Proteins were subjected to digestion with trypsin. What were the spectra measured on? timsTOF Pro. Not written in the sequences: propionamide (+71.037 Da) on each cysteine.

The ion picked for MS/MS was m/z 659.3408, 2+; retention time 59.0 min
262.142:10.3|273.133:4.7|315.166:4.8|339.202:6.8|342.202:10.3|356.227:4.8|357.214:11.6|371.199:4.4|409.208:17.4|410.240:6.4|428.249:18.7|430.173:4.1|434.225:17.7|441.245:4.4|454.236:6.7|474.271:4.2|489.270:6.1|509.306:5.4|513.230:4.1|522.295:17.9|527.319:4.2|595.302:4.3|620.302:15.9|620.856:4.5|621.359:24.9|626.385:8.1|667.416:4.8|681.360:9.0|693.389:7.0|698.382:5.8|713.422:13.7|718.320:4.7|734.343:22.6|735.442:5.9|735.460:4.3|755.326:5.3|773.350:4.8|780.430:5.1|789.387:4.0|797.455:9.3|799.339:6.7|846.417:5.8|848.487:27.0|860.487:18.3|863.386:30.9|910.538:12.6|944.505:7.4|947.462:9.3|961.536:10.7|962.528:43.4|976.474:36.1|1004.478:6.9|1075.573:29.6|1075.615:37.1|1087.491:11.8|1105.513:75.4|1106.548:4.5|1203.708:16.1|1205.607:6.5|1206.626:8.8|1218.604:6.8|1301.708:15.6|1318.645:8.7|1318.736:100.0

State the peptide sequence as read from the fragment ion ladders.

The precursor at m/z 659.3408, charge 2+, has a neutral mass of 1316.667 Da.

Series: y; read from: C-terminus; start: water plus a proton (19.018):
y(n) 434.225: +415.207 = an unresolved gap
y(n) 620.302: +186.077 = W
y(n) 734.343: +114.041 = N
y(n) 863.386: +129.043 = E
y(n) 976.474: +113.088 = L/I
y(n) 1105.513: +129.039 = E
y(n) 1218.604: +113.091 = L/I
Last y ion to whole peptide (MH+): 99.07 = V

b ladder as read from the N-terminus, with a proton (1.007) as the base:
b(n) 342.202: +341.195 = an unresolved gap
b(n) 698.382: +356.180 = an unresolved gap

That gives VLELENW{415.207}; these steps do not settle the rest. Leu and Ile weigh the same, so both are written L.

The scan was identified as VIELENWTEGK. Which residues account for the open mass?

TEGK accounts for the 415.207 gap (calc. 415.207).
Total: 1316.661 Da calculated, 1316.667 Da from the precursor.

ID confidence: 0.99
Annotation: 315.166 (y3-H2O), 342.202 (b3), 430.173 (ENW internal), 434.225 (y4), 620.302 (y5), 698.382 (b6), 734.343 (y6), 863.386 (y7), 976.474 (y8), 1087.491 (y9-H2O), 1105.513 (y9), 1218.604 (y10)